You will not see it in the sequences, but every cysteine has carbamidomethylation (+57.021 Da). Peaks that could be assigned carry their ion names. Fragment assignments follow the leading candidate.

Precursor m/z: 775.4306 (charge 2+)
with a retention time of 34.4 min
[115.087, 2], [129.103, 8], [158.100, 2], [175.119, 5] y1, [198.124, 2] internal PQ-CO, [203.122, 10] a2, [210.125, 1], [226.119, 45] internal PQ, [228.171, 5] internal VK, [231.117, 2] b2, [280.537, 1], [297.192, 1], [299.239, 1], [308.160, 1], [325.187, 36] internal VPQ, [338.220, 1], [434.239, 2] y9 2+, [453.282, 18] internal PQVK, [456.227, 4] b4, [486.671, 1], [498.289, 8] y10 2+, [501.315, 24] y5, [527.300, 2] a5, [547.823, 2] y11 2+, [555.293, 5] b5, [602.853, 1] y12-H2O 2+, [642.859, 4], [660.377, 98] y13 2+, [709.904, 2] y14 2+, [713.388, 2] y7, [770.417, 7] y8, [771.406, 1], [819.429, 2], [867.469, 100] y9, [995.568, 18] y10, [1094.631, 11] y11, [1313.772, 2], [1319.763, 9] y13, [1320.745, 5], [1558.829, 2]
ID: MVPQVKPGPDGGVLR (confident)
Mods: none; Calculated monoisotopic mass: 1548.8446 Da; Precursor mass error: +1.3 ppm; Bond coverage: 9 of 14; From protein: Regulator of G-protein signaling 3 (RGS3, P49796); Position in protein: 375-389; Protein's organism: Homo sapiens; Measured neutral mass: 1548.847 Da

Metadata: Source organism: Homo sapiens. Enzyme used for proteolysis: trypsin. Fragmentation method: HCD.